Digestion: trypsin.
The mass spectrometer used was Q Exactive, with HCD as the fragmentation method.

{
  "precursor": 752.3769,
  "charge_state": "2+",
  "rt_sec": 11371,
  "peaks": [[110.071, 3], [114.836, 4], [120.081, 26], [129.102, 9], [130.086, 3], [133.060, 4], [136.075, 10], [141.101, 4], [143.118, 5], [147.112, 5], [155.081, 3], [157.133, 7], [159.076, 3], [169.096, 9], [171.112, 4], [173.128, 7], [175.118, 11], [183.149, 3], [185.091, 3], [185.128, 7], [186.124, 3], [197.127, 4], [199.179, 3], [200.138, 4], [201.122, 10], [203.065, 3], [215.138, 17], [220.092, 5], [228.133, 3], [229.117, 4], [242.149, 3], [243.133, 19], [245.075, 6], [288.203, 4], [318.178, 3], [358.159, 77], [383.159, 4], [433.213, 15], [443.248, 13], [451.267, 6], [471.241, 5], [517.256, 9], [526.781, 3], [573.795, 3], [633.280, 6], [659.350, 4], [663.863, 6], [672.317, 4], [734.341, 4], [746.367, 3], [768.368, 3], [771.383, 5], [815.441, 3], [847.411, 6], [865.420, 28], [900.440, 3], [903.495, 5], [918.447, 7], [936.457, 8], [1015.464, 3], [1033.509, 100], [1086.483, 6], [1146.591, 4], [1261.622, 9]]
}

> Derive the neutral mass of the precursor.
From (m/z − 1.00728) × 2 we get 1502.739 Da.

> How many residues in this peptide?
Residues: 13.

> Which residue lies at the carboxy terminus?
Arginine, symbol R.

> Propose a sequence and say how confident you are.
LEDLPAPAMDYLR
Estimated probability: 99%

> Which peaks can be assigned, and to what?
- 1033.509: y9
- 358.159: b3
- 865.420: y7
- 243.133: b2
- 215.138: a2
- 433.213: y7 2+
- 443.248: a4
- 175.118: y1
- 201.122: internal-DL-CO
- 136.075: imm(Y)
- 1261.622: y11
- 517.256: y9 2+
- 169.096: internal-PA
- 936.457: y8
- 918.447: y8-H2O
- 847.411: y7-H2O
- 245.075: internal-ED
- 451.267: y3
- 471.241: b4
- 141.101: internal-PA-CO
- 1146.591: y10
- 229.117: internal-DL
- 288.203: y2
- 573.795: y10 2+
- 768.368: y6

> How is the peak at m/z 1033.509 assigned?
At m/z 1033.509: y9, corresponding to the last 9 residues (PAPAMDYLR), charge 1+.

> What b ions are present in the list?
b2, b3 and b4.

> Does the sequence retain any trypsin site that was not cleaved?
None were missed.